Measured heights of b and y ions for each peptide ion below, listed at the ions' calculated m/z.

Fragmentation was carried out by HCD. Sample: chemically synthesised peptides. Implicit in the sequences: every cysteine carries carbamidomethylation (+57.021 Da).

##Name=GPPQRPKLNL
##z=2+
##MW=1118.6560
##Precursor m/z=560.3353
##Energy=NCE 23
132.1019|4 "y1"
155.0815|43 "b2"
246.1448|22 "y2"
252.1343|3 "b3"
359.2289|9 "y3"
380.1928|6 "b4"
437.7665|30 "b8++"
483.2982|25 "y8++"
494.7880|64 "b9++"
531.8246|21 "y9++"
536.2939|22 "b5"
584.3766|22 "y5"
740.4777|8 "y6"
761.4417|22 "b7"
868.5363|10 "y7"
874.5258|33 "b8"
965.5891|100 "y8"

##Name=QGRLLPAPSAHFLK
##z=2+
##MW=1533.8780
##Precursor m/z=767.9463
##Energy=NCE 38
147.1128|20 "y1"
260.1969|7 "y2"
342.1884|8 "b3"
407.2653|10 "y3"
460.7693|8 "b9++"
544.3242|15 "y4"
564.8173|37 "b11++"
568.3566|9 "b5"
638.3515|13 "b12++"
736.4464|38 "b7"
799.4461|8 "y7"
920.5312|15 "b9"
967.5359|10 "y9"
991.5684|100 "b10"
1128.6272|17 "b11"

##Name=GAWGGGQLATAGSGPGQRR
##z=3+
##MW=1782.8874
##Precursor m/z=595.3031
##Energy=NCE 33
129.0659|2 "b2"
175.1190|3 "y1"
315.1452|2 "b3"
335.6908|1 "y6++"
372.1666|3 "b4"
407.7176|1 "y8++"
429.1881|1 "b5"
443.2361|2 "y9++"
486.2096|1 "b6"
493.7599|5 "y10++"
529.2785|12 "y11++"
585.8206|10 "y12++"
613.3528|1 "y5"
649.8499|5 "y13++"
678.3605|10 "y14++"
706.8713|32 "y15++"
735.3820|100 "y16++"
814.4278|1 "y8"
828.4217|12 "y17++"
885.4650|1 "y9"
970.4741|1 "b11"
986.5126|1 "y10"
1057.5497|1 "y11"

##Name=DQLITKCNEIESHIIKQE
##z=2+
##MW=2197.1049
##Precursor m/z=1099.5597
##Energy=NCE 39
148.0604|2 "y1"
244.0928|100 "b2"
276.1190|5 "y2"
357.1768|39 "b3"
404.2140|14 "y3"
470.2609|4 "b4"
517.2980|4 "y4"
571.3086|2 "b5"
767.4410|2 "y6"
854.4730|1 "y7"
859.4342|3 "b7"
1102.5198|3 "b9"

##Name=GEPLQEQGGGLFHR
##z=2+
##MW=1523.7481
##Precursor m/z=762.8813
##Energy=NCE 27
175.1190|15 "y1"
187.0713|5 "b2"
284.1241|12 "b3"
312.1779|7 "y2"
397.2082|5 "b4"
459.2463|3 "y3"
525.2667|7 "b5"
564.7809|11 "y10++"
621.3229|5 "y11++"
654.3093|8 "b6"
669.8493|100 "y12++"
686.3733|6 "y6"
743.3947|23 "y7"
871.4533|16 "y8"
1000.4959|32 "y9"
1128.5544|12 "y10"
1241.6385|6 "y11"

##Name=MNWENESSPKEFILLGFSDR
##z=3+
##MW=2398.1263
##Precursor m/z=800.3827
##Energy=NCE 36
175.1190|40 "y1"
246.0907|43 "b2"
290.1459|3 "y2"
377.1779|11 "y3"
432.1700|9 "b3"
524.2463|16 "y4"
561.2126|3 "b4"
581.2678|100 "y5"
662.8666|2 "y11++"
666.7799|1 "b11++"
694.3519|68 "y6"
711.3930|10 "y12++"
754.9090|2 "y13++"
798.4250|3 "y14++"
804.2981|2 "b6"
807.4359|59 "y7"
862.9464|2 "y15++"
919.9678|9 "y16++"
920.5200|27 "y8"
984.4891|7 "y17++"
1067.5884|31 "y9"
1077.5287|5 "y18++"
1134.5502|2 "y19++"
1196.6310|25 "y10"
1324.7260|7 "y11"
1332.5525|2 "b11"
1421.7787|25 "y12"
1479.6208|2 "b12"
1508.8108|5 "y13"
1595.8428|5 "y14"

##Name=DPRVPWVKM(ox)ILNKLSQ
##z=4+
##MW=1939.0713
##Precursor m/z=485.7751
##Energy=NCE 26
147.0764|16 "y1"
185.0977|2 "b3++"
234.1084|9 "y2"
234.6319|2 "b4++"
283.1583|9 "b5++"
295.1689|2 "y5++"
347.1925|4 "y3"
351.7109|1 "y6++"
369.1881|8 "b3"
375.8673|6 "b9+++"
376.1979|11 "b6++"
425.7321|5 "b7++"
451.2567|2 "b11+++"
468.2565|36 "b4"
475.2875|9 "y4"
481.7706|6 "y8++"
489.7796|3 "b8++"
491.6147|12 "y12+++"
545.8181|12 "y9++"
563.2973|21 "b9++"
565.3093|2 "b5"
569.6640|4 "b14+++"
576.6711|3 "y14+++"
589.3304|100 "y5"
595.3523|24 "y10++"
598.6747|12 "b15+++"
619.8394|80 "b10++"
676.3814|6 "b11++"
688.3920|10 "y11++"
702.4145|5 "y6"
733.4028|5 "b12++"
736.9183|8 "y12++"
751.3886|8 "b6"
797.4503|3 "b13++"
815.4985|2 "y7"
850.4570|10 "b7"
978.5519|9 "b8"

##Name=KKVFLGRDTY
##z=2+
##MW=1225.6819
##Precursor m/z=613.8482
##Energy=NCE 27
182.0812|4 "y1"
257.1972|20 "b2"
283.1288|3 "y2"
356.2656|16 "b3"
415.2740|1 "b7++"
472.7874|7 "b8++"
503.3340|6 "b4"
523.3113|7 "b9++"
549.8007|34 "y9++"
554.2569|2 "y4"
611.2784|24 "y5"
616.4181|8 "b5"
724.3624|20 "y6"
871.4308|67 "y7"
944.5676|2 "b8"
970.4993|100 "y8"
1098.5942|26 "y9"

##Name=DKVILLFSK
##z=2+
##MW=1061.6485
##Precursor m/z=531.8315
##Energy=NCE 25
147.1128|9 "y1"
234.1448|16 "y2"
244.1292|73 "b2"
343.1976|58 "b3"
381.2133|20 "y3"
410.2706|1 "y7++"
415.2627|1 "b7++"
456.2816|19 "b4"
458.7787|1 "b8++"
474.3181|62 "y8++"
494.2973|20 "y4"
569.3657|10 "b5"
607.3813|39 "y5"
682.4498|7 "b6"
720.4655|100 "y6"
819.5339|97 "y7"
829.5182|6 "b7"
916.5502|3 "b8"

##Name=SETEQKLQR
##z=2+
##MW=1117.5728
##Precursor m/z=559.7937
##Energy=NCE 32
175.1190|33 "y1"
217.0819|64 "b2"
303.1775|21 "y2"
318.1296|21 "b3"
336.7112|6 "y5++"
416.2616|42 "y3"
447.1722|6 "b4"
451.7563|100 "y7++"
516.2776|12 "y8++"
544.3566|39 "y4"
575.2308|6 "b5"
672.4152|55 "y5"
801.4577|40 "y6"
816.4098|7 "b7"
902.5054|77 "y7"
944.4683|6 "b8"

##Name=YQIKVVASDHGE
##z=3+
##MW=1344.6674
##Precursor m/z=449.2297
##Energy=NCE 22
148.0604|3 "y1"
205.0819|5 "y2"
267.1577|1 "b4++"
272.6035|4 "y5++"
292.1292|40 "b2"
308.1221|12 "y6++"
316.6920|8 "b5++"
342.1408|4 "y3"
357.6563|11 "y7++"
366.2262|19 "b6++"
401.7447|7 "b7++"
405.2133|9 "b3"
407.1905|1 "y8++"
445.2607|2 "b8++"
457.1678|6 "y4"
471.2380|13 "y9++"
527.7800|100 "y10++"
533.3082|8 "b4"
544.1998|41 "y5"
571.3036|3 "b10++"
591.8093|31 "y11++"
599.8144|2 "b11++"
615.2369|73 "y6"
632.3766|28 "b5"
714.3053|16 "y7"
731.4450|7 "b6"
802.4822|1 "b7"
813.3737|10 "y8"
941.4687|1 "y9"
1004.5411|1 "b9"

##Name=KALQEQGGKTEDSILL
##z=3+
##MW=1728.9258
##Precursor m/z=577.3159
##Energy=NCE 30
132.1019|78 "y1"
200.1394|5 "b2"
245.1860|82 "y2"
313.2234|13 "b3"
349.6952|1 "b6++"
441.2820|10 "b4"
470.7642|1 "b9++"
570.3246|14 "b5"
585.8093|16 "b11++"
643.3228|35 "b12++"
686.8388|65 "b13++"
698.3832|20 "b6"
743.3808|100 "b14++"
755.4046|6 "b7"
799.9229|20 "b15++"
812.4261|9 "b8"
940.5211|9 "b9"
1041.5687|3 "b10"
1170.6113|3 "b11"
1285.6383|3 "b12"

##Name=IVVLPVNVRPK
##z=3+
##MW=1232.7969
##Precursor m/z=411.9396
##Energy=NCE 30
147.1128|1 "y1"
213.1598|26 "b2"
244.1656|3 "y2"
307.1927|1 "y5++"
312.2282|7 "b3"
356.7269|2 "y6++"
400.2667|4 "y3"
405.2532|100 "y7++"
425.3122|3 "b4"
461.7953|16 "y8++"
499.3351|5 "y4"
511.3295|2 "y9++"
522.3650|1 "b5"
560.8637|1 "y10++"
613.3780|35 "y5"
712.4464|14 "y6"
809.4992|43 "y7"
922.5833|3 "y8"
1021.6517|1 "y9"

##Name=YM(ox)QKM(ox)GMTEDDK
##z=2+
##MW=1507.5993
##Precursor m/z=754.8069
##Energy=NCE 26
147.1128|23 "y1"
262.1397|100 "y2"
311.1060|33 "b2"
377.1667|10 "y3"
439.1646|22 "b3"
506.2093|10 "y4"
567.2595|10 "b4"
599.7576|10 "y10++"
607.2570|20 "y5"
673.2753|22 "y11++"
714.2949|24 "b5"
795.3189|19 "y7"
902.3569|7 "b7"
942.3543|36 "y8"
1070.4492|8 "y9"
1198.5078|21 "y10"
1247.4741|50 "b10"
1362.5011|10 "b11"